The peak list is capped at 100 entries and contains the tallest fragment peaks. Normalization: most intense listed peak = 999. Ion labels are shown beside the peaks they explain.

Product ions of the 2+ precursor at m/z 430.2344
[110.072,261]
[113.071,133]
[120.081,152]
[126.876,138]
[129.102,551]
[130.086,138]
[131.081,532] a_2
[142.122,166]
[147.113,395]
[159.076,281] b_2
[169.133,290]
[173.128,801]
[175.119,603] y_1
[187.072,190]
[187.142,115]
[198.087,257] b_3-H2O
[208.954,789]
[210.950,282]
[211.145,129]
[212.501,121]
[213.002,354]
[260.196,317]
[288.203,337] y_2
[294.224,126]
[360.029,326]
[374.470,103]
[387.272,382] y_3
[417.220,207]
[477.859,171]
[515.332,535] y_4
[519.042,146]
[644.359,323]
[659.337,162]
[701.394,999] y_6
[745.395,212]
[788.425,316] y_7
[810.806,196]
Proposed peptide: ASGEQVLR, very high
Modifications: none | Monoisotopic mass: 858.4559 Da | Intensity explained: 37% | Bonds covered: 6 of 7 | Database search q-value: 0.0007

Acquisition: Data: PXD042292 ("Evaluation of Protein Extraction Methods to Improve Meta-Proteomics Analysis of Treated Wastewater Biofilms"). The peptides come from proteins digested with trypsin. For these measurements the instrument was Q Exactive HF.